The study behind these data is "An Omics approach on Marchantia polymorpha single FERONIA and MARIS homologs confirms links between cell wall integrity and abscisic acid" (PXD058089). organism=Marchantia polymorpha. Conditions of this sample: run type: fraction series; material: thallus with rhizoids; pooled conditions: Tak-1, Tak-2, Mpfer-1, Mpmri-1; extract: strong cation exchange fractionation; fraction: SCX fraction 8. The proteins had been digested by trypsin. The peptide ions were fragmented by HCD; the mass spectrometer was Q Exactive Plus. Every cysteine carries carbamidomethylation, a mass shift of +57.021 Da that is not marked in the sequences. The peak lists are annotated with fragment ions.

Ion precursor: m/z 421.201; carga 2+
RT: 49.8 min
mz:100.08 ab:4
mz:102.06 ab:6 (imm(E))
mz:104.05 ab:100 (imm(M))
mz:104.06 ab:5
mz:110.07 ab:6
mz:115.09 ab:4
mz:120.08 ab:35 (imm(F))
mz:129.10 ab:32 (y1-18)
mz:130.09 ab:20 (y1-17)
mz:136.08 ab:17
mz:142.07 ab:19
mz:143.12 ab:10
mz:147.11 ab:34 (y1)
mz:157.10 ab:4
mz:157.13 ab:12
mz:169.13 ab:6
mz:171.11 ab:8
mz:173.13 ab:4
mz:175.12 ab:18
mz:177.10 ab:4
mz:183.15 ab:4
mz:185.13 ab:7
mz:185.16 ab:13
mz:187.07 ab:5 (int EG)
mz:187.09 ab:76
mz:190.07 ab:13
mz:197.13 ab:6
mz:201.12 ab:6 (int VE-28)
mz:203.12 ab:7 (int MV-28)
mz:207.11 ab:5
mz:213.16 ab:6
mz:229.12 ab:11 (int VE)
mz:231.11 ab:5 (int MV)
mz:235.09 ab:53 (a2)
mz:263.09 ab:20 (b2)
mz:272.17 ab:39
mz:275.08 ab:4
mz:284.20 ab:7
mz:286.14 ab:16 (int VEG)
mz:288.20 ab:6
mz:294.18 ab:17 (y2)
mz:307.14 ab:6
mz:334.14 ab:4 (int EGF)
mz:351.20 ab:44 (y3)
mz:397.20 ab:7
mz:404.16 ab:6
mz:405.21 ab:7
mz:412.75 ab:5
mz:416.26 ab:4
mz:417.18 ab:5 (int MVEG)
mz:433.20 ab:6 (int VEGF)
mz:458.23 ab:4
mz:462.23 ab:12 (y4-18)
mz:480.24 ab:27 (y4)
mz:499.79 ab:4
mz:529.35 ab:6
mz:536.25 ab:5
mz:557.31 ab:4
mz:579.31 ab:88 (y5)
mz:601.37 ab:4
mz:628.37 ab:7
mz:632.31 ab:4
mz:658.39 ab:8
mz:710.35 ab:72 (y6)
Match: MMVEGFK (very high, 99%)
PTMs: none; Elemental formula: C37H60N8O10S2; Matched intensity: 62%; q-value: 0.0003; Protein: glycerate dehydrogenase (AXG93_3384s1960, A0A176WGK2); Taxon: Marchantia polymorpha